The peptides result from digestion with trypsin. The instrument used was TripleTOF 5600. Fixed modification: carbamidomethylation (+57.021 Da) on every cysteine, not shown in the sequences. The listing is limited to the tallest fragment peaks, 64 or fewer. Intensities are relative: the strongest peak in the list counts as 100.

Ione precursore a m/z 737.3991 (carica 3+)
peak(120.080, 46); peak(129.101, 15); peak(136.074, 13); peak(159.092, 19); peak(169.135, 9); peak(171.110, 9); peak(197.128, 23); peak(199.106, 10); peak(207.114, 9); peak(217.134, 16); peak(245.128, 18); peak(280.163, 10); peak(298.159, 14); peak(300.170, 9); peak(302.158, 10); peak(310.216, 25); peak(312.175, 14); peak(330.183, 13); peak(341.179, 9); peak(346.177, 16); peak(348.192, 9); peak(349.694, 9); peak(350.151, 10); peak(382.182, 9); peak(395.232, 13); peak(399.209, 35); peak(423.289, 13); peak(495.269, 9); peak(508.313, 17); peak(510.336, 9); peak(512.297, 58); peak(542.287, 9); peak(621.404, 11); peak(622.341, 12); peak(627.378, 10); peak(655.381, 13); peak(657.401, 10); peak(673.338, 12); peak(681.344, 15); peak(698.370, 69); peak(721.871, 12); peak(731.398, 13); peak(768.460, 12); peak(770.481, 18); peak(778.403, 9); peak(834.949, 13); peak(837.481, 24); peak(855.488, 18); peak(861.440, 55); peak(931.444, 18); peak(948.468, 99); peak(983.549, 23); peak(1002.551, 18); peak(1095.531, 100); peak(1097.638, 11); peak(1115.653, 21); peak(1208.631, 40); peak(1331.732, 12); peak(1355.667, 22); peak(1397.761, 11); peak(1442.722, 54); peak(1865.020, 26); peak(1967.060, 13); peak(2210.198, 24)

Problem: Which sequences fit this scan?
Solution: FPTPVILSFLFSYWLSHR - almost certain

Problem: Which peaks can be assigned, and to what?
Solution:
* 1095.531 = y8
* 948.468 = y7
* 698.370 = y5
* 512.297 = y4
* 861.440 = y6
* 1442.722 = y11
* 120.080 = imm. F
* 1208.631 = y9
* 399.209 = y3
* 1865.020 = y15
* 837.481 = b8-18
* 983.549 = y16(2+)
* 197.128 = internal PV
* 1355.667 = y10
* 1115.653 = b10
* 159.092 = imm. W
* 1002.551 = b9
* 931.444 = y7-17
* 245.128 = b2
* 855.488 = b8
* 508.313 = internal PTPVI
* 217.134 = a2
* 346.177 = b3
* 681.344 = y5-17
* 312.175 = y2
* 655.381 = b6
* 731.398 = prec-18(3+)
* 136.074 = imm. Y
* 330.183 = internal LSF-18
* 834.949 = y13(2+)
* 622.341 = y15(3+)
* 721.871 = y11(2+)
* 1331.732 = b12-18
* 768.460 = b7
* 1097.638 = b10-18
* 199.106 = internal PT
* 350.151 = internal YW
* 657.401 = internal PVILSF
* 778.403 = y12(2+)
* 169.135 = internal PV-28
* 300.170 = internal WL
* 341.179 = y5-17(2+)
* 348.192 = internal LSF
* 349.694 = y5(2+)
* 382.182 = y3-17
* 495.269 = y4-17
* 542.287 = b5